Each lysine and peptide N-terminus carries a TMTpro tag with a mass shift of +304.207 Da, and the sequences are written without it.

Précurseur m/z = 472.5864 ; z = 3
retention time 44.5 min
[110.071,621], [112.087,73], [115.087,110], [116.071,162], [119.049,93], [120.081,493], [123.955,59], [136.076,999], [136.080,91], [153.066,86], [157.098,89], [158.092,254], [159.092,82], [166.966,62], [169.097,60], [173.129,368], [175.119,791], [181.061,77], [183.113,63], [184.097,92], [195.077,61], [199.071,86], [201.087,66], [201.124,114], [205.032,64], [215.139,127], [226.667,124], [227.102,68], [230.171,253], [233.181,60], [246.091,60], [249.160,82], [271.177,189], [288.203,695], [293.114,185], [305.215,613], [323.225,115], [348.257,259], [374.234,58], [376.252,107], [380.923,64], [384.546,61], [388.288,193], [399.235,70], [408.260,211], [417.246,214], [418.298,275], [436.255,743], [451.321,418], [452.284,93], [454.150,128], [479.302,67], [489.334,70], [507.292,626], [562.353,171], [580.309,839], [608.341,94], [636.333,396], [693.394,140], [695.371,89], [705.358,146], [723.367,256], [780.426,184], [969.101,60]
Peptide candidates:
  MAESLYEIR (99%)
Modifications: only the fixed ones; Chemical formula: C56[13C]7H103N13[15N]2O19S; Theoretical neutral mass: 1414.7451 Da; Matched intensity: 62%; Backbone bonds with an ion: 8 of 8; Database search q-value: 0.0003; Protein's organism: Homo sapiens; Precursor neutral mass: 1414.737 Da; Order not fixed by the main ion series: none
Peak annotations: y1 175.119, y2 288.203, y3 417.246, y4 580.309, y5 693.394, y6 780.426, b1 436.255, b2 507.292, b3 636.333, b4 723.367, y1-NH3 158.092, y2-NH3 271.177, y3-H2O 399.235, b4-H2O 705.358, a1 408.260, a2 479.302, a3 608.341, a4 695.371, internal-SL-CO 173.129, internal-SL-H2O 183.113, internal-AE 201.087, internal-SL 201.124, internal-YE 293.114, imm(R-NH3) 112.087, imm(Y) 136.076, whole tag 305.215

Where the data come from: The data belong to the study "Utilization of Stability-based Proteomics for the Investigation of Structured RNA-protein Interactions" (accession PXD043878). Sample from Homo sapiens. Conditions of this sample: strain: LNCaP; material: nuclear lysate. The proteins were cleaved with trypsin. Peptides were fragmented with HCD and the spectra were recorded on Orbitrap Exploris 480.